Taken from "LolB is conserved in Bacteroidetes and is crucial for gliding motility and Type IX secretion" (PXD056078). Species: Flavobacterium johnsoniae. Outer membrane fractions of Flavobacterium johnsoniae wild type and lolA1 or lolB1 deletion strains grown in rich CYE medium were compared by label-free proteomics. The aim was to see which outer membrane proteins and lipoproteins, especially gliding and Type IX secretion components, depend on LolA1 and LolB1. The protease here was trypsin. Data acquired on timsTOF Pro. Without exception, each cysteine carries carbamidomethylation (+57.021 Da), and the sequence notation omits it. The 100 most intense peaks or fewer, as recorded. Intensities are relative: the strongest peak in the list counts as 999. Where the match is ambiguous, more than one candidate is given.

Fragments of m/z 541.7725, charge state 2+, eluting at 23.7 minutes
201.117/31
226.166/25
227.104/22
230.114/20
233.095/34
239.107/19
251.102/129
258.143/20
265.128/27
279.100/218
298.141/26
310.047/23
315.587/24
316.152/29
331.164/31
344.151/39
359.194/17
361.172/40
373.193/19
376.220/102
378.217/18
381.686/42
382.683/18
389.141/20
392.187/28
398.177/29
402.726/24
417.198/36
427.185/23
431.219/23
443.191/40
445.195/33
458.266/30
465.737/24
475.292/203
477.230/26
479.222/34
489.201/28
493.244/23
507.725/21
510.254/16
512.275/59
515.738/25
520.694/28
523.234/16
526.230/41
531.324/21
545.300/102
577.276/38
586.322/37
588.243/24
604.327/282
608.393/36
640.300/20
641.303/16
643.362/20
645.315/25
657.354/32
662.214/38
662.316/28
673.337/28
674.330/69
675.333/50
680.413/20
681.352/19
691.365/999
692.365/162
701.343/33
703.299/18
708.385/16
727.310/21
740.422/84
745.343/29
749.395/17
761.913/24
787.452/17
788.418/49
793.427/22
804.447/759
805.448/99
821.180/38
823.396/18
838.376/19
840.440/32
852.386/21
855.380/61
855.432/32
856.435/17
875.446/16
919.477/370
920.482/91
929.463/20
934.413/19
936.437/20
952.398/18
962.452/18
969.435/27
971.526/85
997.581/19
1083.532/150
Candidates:
1) YDISEVTQK (0.99)
PTMs: none; Elemental formula: C47H75N11O18; Monoisotopic mass: 1081.5292 Da; Precursor error: +1.2 ppm; Matched intensity: 63%; Protein match: TIGR02453 family protein (SAMN05444388_103198, A0A1M5KSQ1)
Annotated peaks: 230.114 = internal TQ | 251.102 = a(2) | 258.143 = y(2)-NH3 | 279.100 = b(2) | 298.141 = internal DIS-H2O | 316.152 = internal DIS | 359.194 = y(3)-NH3 | 376.220 = y(3) | 392.187 = b(3) | 402.726 = y(7)++ | 417.198 = internal SEVT | 445.195 = internal DISE | 458.266 = y(4)-NH3 | 475.292 = y(4) | 479.222 = b(4) | 586.322 = y(5)-H2O | 604.327 = y(5) | 674.330 = y(6)-NH3 | 675.333 = y(6)-NH3 isotope | 691.365 = y(6) | 692.365 = y(6) isotope | 804.447 = y(7) | 805.448 = y(7) isotope | 919.477 = y(8) | 920.482 = y(8) isotope | 936.437 = b(8)